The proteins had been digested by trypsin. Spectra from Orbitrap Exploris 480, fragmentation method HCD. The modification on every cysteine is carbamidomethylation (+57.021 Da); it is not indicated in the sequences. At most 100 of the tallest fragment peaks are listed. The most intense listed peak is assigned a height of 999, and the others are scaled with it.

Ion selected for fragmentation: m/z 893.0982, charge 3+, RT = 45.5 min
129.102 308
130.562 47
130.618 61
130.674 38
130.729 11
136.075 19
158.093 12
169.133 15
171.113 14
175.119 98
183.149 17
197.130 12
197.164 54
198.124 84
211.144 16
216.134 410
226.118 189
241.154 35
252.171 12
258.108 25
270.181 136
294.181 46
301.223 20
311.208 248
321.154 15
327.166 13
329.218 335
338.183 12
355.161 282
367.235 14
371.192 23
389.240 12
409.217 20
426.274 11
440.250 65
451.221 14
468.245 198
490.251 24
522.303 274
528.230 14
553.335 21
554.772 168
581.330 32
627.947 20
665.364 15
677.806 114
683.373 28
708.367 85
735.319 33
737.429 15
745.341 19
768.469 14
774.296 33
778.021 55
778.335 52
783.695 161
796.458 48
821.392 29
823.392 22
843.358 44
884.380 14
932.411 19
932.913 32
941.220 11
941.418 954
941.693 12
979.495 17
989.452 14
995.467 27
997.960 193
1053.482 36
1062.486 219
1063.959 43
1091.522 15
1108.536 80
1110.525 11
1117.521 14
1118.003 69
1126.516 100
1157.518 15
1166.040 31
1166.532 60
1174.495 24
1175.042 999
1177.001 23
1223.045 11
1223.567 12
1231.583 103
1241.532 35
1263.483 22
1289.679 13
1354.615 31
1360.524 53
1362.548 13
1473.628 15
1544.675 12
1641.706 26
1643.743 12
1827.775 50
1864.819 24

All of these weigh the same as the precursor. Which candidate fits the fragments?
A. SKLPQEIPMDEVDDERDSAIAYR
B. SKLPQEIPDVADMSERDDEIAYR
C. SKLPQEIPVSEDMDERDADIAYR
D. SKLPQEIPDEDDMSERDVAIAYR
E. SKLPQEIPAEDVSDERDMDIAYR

Candidate C.

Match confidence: near certain, 99%
Peak labels: 1175.042: y20++, 941.418: y16++, 216.134: b2, 329.218: b3, 355.161: int(PQE), 522.303: y4, 311.208: b3-H2O, 1062.486: y18++, 468.245: int(LPQE), 997.960: y17++, 226.118: int(PQ), 554.772: y9++, 783.695: y20+++, 677.806: y11++, 1231.583: y21++, 1126.516: y19++, 175.119: y1, 708.367: y6, 198.124: b2-H2O, 1108.536: y9, 1118.003: y19-NH3++, 1166.532: y20-NH3++, 796.458: b7, 843.358: y14++, 1053.482: y18-H2O++, 735.319: y12++, 932.913: y16-NH3++, 1354.615: y11, 1166.040: y20-H2O++, 821.392: y21+++, 683.373: b6, 258.108: int(QE), 490.251: y8++, 1864.819: y16-NH3, 371.192: int(QEI), 823.392: y7, 301.223: a3, 409.217: y3, 932.411: y16-H2O++, 136.075: imm. Y, 979.495: y8, 183.149: int(LP-CO), 211.144: int(LP), 1091.522: y9-NH3, 321.154: y2-NH3, 169.133: int(PV-CO), 665.364: b6-H2O, 989.452: y17-NH3++, 528.230: int(PVSED), 884.380: y15-NH3++, 338.183: y2, 197.130: int(PV), 158.093: y1-NH3, 1223.567: y10, 426.274: b4